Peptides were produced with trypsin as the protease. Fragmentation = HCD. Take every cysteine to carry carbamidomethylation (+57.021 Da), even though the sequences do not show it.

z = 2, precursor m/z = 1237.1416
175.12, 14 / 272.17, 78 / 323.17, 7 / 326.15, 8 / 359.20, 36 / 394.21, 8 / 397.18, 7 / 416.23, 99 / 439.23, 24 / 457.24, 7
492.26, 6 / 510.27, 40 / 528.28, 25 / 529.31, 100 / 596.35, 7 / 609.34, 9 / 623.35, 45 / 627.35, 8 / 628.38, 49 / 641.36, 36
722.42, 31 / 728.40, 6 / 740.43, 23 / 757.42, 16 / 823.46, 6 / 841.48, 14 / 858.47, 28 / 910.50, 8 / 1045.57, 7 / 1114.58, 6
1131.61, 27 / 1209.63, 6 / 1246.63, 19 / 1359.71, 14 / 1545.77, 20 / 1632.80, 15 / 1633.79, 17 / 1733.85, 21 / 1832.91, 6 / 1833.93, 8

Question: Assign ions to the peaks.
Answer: 175.12 [y1], 272.17 [y2], 326.15 [b5-H2O], 359.20 [y3], 416.23 [y4], 439.23 [b6-H2O], 457.24 [b6], 510.27 [b7-H2O], 528.28 [b7], 529.31 [y5], 623.35 [b8-H2O], 628.38 [y6], 641.36 [b8], 722.42 [b9-H2O], 740.43 [b9], 757.42 [y7], 823.46 [b10-H2O], 841.48 [b10], 858.47 [y8], 910.50 [b11-H2O], 1114.58 [b13], 1131.61 [y11], 1209.63 [b14-H2O], 1246.63 [y12], 1359.71 [y13], 1545.77 [y15], 1632.80 [y16], 1633.79 [y16 isotope], 1733.85 [y17], 1832.91 [y18]

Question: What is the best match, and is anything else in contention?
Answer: GGGTALAIVTSGELDSSVTEVLGSPR (99%)